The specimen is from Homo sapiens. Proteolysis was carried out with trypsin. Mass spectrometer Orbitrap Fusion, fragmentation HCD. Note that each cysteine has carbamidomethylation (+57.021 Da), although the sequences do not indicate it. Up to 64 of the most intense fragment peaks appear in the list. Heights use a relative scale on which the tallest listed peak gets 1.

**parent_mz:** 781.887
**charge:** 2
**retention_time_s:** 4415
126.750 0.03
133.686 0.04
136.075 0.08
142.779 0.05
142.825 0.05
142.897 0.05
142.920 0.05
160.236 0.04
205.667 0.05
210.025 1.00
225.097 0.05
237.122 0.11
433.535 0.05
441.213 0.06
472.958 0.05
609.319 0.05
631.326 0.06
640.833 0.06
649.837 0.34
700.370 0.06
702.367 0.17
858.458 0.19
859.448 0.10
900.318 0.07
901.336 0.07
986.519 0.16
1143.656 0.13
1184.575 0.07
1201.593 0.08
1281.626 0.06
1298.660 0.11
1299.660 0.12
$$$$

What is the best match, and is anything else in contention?
YTPSQQGVAFNSGAK(+8.01)
Est. probability: 0.99

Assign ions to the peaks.
immonium Y at 136.08; a2 at 237.12; int. PSQQ at 441.21; y6 at 631.33; y13-H2O 2+ at 640.83; y13 2+ at 649.84; y14 2+ at 700.37; y7 at 702.37; y9 at 858.46; y10 at 986.52; y12-NH3 at 1184.58; y12 at 1201.59; y13-NH3 at 1281.63; y13 at 1298.66; y13 M+1 at 1299.66

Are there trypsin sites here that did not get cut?
No.

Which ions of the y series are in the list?
y6, y7, y9, y10, y12, y13 and y14.